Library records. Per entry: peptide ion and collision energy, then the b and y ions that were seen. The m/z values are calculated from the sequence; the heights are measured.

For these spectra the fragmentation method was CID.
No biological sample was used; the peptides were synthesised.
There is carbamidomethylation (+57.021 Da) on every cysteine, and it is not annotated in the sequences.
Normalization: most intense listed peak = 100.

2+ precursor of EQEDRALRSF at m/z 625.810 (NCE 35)
m/z 253.118 I 12 = y2
m/z 258.108 I 8 = b2
m/z 375.224 I 100 = y6++
m/z 409.219 I 17 = y3
m/z 432.738 I 50 = y7++
m/z 497.259 I 17 = y8++
m/z 499.754 I 38 = b8++
m/z 502.178 I 12 = b4
m/z 522.303 I 8 = y4
m/z 543.270 I 79 = b9++
m/z 561.289 I 100 = y9++
m/z 593.341 I 58 = y5
m/z 658.279 I 4 = b5
m/z 749.442 I 4 = y6
m/z 842.400 I 4 = b7

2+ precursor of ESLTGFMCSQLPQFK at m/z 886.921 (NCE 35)
m/z 294.181 I 6 = y2
m/z 330.166 I 2 = b3
m/z 422.240 I 2 = y3
m/z 424.237 I 2 = y7++
m/z 431.214 I 2 = b4
m/z 488.235 I 6 = b5
m/z 504.253 I 2 = y8++
m/z 519.293 I 100 = y4
m/z 569.773 I 3 = y9++
m/z 632.377 I 19 = y5
m/z 635.304 I 3 = b6
m/z 643.307 I 2 = y10++
m/z 671.818 I 5 = y11++
m/z 722.342 I 14 = y12++
m/z 760.435 I 7 = y6
m/z 766.344 I 6 = b7
m/z 778.884 I 17 = y13++
m/z 822.400 I 9 = y14++
m/z 847.467 I 20 = y7
m/z 926.375 I 5 = b8
m/z 1007.498 I 33 = y8
m/z 1013.407 I 2 = b9
m/z 1138.538 I 40 = y9
m/z 1141.465 I 12 = b10
m/z 1254.549 I 53 = b11
m/z 1285.607 I 10 = y10
m/z 1342.628 I 23 = y11
m/z 1351.602 I 2 = b12
m/z 1443.676 I 7 = y12
m/z 1479.661 I 4 = b13
m/z 1556.760 I 2 = y13
m/z 1626.729 I 12 = b14

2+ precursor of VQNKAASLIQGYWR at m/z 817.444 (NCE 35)
m/z 342.177 I 5 = b3
m/z 361.198 I 8 = y2
m/z 470.272 I 10 = b4
m/z 524.262 I 11 = y3
m/z 541.309 I 22 = b5
m/z 581.283 I 36 = y4
m/z 582.812 I 8 = y10++
m/z 612.346 I 18 = b6
m/z 637.349 I 1 = b12++
m/z 646.859 I 13 = y11++
m/z 699.378 I 9 = b7
m/z 703.881 I 50 = y12++
m/z 709.342 I 43 = y5
m/z 730.388 I 2 = b13++
m/z 767.910 I 8 = y13++
m/z 822.426 I 25 = y6
m/z 925.547 I 15 = b9
m/z 935.510 I 23 = y7
m/z 1022.542 I 61 = y8
m/z 1053.605 I 13 = b10
m/z 1093.579 I 93 = y9
m/z 1110.627 I 3 = b11
m/z 1164.616 I 100 = y10
m/z 1273.690 I 7 = b12
m/z 1292.711 I 10 = y11
m/z 1406.754 I 12 = y12
m/z 1459.769 I 5 = b13

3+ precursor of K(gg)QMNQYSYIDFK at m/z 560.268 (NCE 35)
m/z 294.181 I 25 = y2
m/z 308.647 I 2 = b4++
m/z 343.181 I 5 = y5++
m/z 371.204 I 10 = b2
m/z 372.677 I 19 = b5++
m/z 386.697 I 9 = y6++
m/z 409.208 I 10 = y3
m/z 454.208 I 67 = b6++
m/z 468.229 I 21 = y7++
m/z 497.724 I 23 = b7++
m/z 502.244 I 6 = b3
m/z 522.292 I 31 = y4
m/z 532.258 I 18 = y8++
m/z 579.256 I 8 = b8++
m/z 589.280 I 3 = y9++
m/z 616.287 I 8 = b4
m/z 635.798 I 5 = b9++
m/z 654.800 I 6 = y10++
m/z 685.356 I 67 = y5
m/z 693.311 I 22 = b10++
m/z 718.829 I 3 = y11++
m/z 744.346 I 19 = b5
m/z 766.846 I 4 = b11++
m/z 772.388 I 100 = y6
m/z 907.409 I 6 = b6
m/z 935.451 I 19 = y7
m/z 994.441 I 2 = b7

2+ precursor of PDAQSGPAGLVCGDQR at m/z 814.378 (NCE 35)
m/z 284.124 I 15 = b3
m/z 303.178 I 100 = y2
m/z 412.183 I 28 = b4
m/z 418.204 I 5 = y3
m/z 452.719 I 1 = y8++
m/z 475.226 I 26 = y4
m/z 488.237 I 4 = y9++
m/z 499.215 I 22 = b5
m/z 536.764 I 5 = y10++
m/z 556.236 I 14 = b6
m/z 565.275 I 5 = y11++
m/z 608.791 I 8 = y12++
m/z 635.257 I 99 = y5
m/z 653.289 I 1 = b7
m/z 672.820 I 27 = y13++
m/z 708.338 I 41 = y14++
m/z 724.326 I 15 = b8
m/z 734.325 I 72 = y6
m/z 765.852 I 8 = y15++
m/z 781.348 I 9 = b9
m/z 847.409 I 22 = y7
m/z 894.432 I 24 = b10
m/z 904.431 I 82 = y8
m/z 975.468 I 22 = y9
m/z 993.500 I 42 = b11
m/z 1072.520 I 92 = y10
m/z 1129.542 I 99 = y11
m/z 1153.531 I 16 = b12
m/z 1210.552 I 5 = b13
m/z 1216.574 I 85 = y12
m/z 1325.579 I 93 = b14
m/z 1344.632 I 11 = y13
m/z 1415.670 I 3 = y14
m/z 1453.638 I 8 = b15
m/z 1530.697 I 1 = y15

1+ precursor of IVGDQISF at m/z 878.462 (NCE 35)
m/z 385.208 I 8 = b4
m/z 494.261 I 9 = y4
m/z 513.267 I 36 = b5
m/z 609.288 I 15 = y5
m/z 626.351 I 100 = b6
m/z 666.309 I 11 = y6
m/z 713.383 I 39 = b7
m/z 765.378 I 4 = y7

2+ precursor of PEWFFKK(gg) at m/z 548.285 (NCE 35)
m/z 227.103 I 56 = b2
m/z 261.156 I 22 = y1
m/z 342.197 I 6 = y4++
m/z 389.251 I 29 = y2
m/z 413.182 I 33 = b3
m/z 418.211 I 33 = b6++
m/z 435.237 I 17 = y5++
m/z 499.758 I 31 = y6++
m/z 536.319 I 100 = y3
m/z 560.250 I 20 = b4
m/z 683.388 I 64 = y4
m/z 707.319 I 20 = b5
m/z 835.414 I 20 = b6
m/z 869.467 I 87 = y5
m/z 998.509 I 8 = y6

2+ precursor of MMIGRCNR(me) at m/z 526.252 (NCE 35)
m/z 189.135 I 59 = y1
m/z 263.088 I 87 = b2
m/z 295.151 I 2 = b5++
m/z 303.178 I 10 = y2
m/z 310.158 I 10 = y4++
m/z 338.669 I 100 = y5++
m/z 375.166 I 6 = b6++
m/z 376.172 I 19 = b3
m/z 395.211 I 37 = y6++
m/z 432.188 I 13 = b7++
m/z 433.194 I 10 = b4
m/z 460.731 I 31 = y7++
m/z 463.208 I 64 = y3
m/z 589.295 I 32 = b5
m/z 619.309 I 7 = y4
m/z 676.331 I 12 = y5
m/z 749.326 I 13 = b6
m/z 789.415 I 15 = y6
m/z 863.368 I 74 = b7
m/z 920.455 I 2 = y7

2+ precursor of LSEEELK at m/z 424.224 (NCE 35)
m/z 147.113 I 3 = y1
m/z 201.123 I 28 = b2
m/z 260.197 I 15 = y2
m/z 330.166 I 1 = b3
m/z 367.682 I 2 = y6++
m/z 389.239 I 4 = y3
m/z 459.209 I 2 = b4
m/z 518.282 I 14 = y4
m/z 588.251 I 7 = b5
m/z 647.325 I 100 = y5
m/z 701.335 I 4 = b6
m/z 734.357 I 61 = y6

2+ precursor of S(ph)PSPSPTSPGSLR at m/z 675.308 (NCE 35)
m/z 265.058 I 23 = b2
m/z 288.203 I 28 = y2
m/z 308.674 I 2 = y6++
m/z 352.090 I 25 = b3
m/z 359.198 I 5 = y7++
m/z 375.235 I 6 = y3
m/z 407.725 I 23 = y8++
m/z 432.257 I 6 = y4
m/z 449.143 I 3 = b4
m/z 451.241 I 7 = y9++
m/z 499.767 I 55 = y10++
m/z 529.309 I 70 = y5
m/z 536.175 I 17 = b5
m/z 543.283 I 100 = y11++
m/z 591.809 I 8 = y12++
m/z 616.341 I 37 = y6
m/z 633.228 I 8 = b6
m/z 717.389 I 6 = y7
m/z 734.276 I 7 = b7
m/z 814.442 I 55 = y8
m/z 821.308 I 7 = b8
m/z 901.474 I 6 = y9
m/z 918.360 I 1 = b9
m/z 975.382 I 2 = b10
m/z 998.527 I 74 = y10
m/z 1062.414 I 6 = b11
m/z 1085.559 I 1 = y11
m/z 1175.498 I 6 = b12

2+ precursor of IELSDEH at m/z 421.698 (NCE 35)
m/z 156.077 I 2 = y1
m/z 243.134 I 67 = b2
m/z 244.093 I 6 = y4++
m/z 285.119 I 6 = y2
m/z 356.218 I 43 = b3
m/z 365.156 I 9 = y6++
m/z 400.146 I 9 = y3
m/z 487.178 I 15 = y4
m/z 558.277 I 4 = b5
m/z 600.262 I 100 = y5
m/z 729.305 I 11 = y6

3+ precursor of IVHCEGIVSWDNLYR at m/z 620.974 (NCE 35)
m/z 338.182 I 34 = y2
m/z 340.672 I 1 = y5++
m/z 348.660 I 2 = b6++
m/z 350.219 I 1 = b3
m/z 405.202 I 15 = b7++
m/z 433.711 I 33 = y6++
m/z 451.266 I 9 = y3
m/z 454.737 I 48 = b8++
m/z 477.227 I 80 = y7++
m/z 498.253 I 30 = b9++
m/z 510.249 I 11 = b4
m/z 526.762 I 55 = y8++
m/z 565.309 I 35 = y4
m/z 583.304 I 6 = y9++
m/z 591.292 I 34 = b10++
m/z 611.814 I 20 = y10++
m/z 639.292 I 7 = b5
m/z 648.806 I 38 = b11++
m/z 680.336 I 100 = y5
m/z 696.313 I 14 = b6
m/z 705.827 I 9 = b12++
m/z 756.351 I 1 = y12++
m/z 762.369 I 58 = b13++
m/z 809.397 I 83 = b7
m/z 824.880 I 4 = y13++
m/z 843.901 I 24 = b14++
m/z 866.416 I 63 = y6
m/z 908.466 I 68 = b8
m/z 953.448 I 81 = y7
m/z 995.498 I 21 = b9
m/z 1052.516 I 10 = y8

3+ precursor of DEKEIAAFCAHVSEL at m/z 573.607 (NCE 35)
m/z 245.077 I 1 = b2
m/z 379.190 I 1 = b7++
m/z 408.189 I 1 = y7++
m/z 447.245 I 5 = y4
m/z 452.724 I 3 = b8++
m/z 481.724 I 4 = y8++
m/z 517.242 I 3 = y9++
m/z 532.740 I 3 = b9++
m/z 552.761 I 2 = y10++
m/z 636.788 I 20 = b11++
m/z 655.341 I 3 = y6
m/z 686.336 I 7 = b6
m/z 729.838 I 13 = b13++
m/z 737.872 I 3 = y13++
m/z 757.373 I 3 = b7
m/z 794.359 I 100 = b14++
m/z 815.372 I 3 = y7
m/z 962.440 I 1 = y8

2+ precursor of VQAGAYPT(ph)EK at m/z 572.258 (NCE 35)
m/z 228.134 I 32 = b2
m/z 276.155 I 3 = y2
m/z 299.171 I 15 = b3
m/z 356.193 I 1 = b4
m/z 359.146 I 2 = y5++
m/z 423.176 I 1 = y7++
m/z 427.230 I 9 = b5
m/z 457.169 I 8 = y3
m/z 458.694 I 3 = y8++
m/z 522.724 I 84 = y9++
m/z 554.222 I 72 = y4
m/z 590.293 I 14 = b6
m/z 687.346 I 1 = b7
m/z 717.286 I 21 = y5
m/z 788.323 I 4 = y6
m/z 845.344 I 26 = y7
m/z 868.360 I 1 = b8
m/z 916.381 I 100 = y8
m/z 997.403 I 2 = b9